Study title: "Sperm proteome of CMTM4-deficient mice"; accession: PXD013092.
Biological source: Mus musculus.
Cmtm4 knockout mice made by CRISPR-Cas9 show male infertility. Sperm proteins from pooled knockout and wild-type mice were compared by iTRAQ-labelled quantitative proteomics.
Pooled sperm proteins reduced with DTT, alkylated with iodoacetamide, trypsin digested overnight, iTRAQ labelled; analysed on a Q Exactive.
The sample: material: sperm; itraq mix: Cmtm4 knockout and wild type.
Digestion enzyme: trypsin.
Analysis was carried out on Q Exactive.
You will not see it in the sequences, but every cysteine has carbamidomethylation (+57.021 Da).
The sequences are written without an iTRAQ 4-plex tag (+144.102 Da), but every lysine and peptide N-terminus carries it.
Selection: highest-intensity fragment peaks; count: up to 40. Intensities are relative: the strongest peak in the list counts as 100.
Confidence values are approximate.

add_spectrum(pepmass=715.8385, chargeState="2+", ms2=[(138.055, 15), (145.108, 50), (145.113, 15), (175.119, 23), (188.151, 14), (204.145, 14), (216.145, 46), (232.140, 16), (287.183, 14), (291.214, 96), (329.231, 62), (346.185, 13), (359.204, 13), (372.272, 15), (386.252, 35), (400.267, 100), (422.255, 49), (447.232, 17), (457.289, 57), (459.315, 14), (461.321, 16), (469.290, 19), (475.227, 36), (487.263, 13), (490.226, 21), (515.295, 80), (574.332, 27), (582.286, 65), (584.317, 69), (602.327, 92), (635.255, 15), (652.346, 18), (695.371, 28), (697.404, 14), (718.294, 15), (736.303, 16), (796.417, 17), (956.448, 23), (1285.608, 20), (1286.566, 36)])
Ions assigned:
* 291.214 = y1 +K
* 422.255 = y2 +M
* 582.286 = y3 +C
* 695.371 = y4 +L
* 796.417 = y5 +T
* 956.448 = y6 +C
* 232.140 = b1 +S
* 346.185 = b2 +N
* 475.227 = b3 +E
* 635.255 = b4 +C
* 736.303 = b5 +T
* 718.294 = b5-18
* 204.145 = a1
* 447.232 = a3
* 145.108 = cleaved tag
Candidates:
  SNECTLCMK	0.99
PTMs: only the fixed ones
Calculated mass: 1429.6607 Da
Explained intensity: 36%
Bond coverage: 8 of 8
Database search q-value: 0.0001
Precursor neutral mass: 1429.662 Da
Cleavage: one end was not made by the enzyme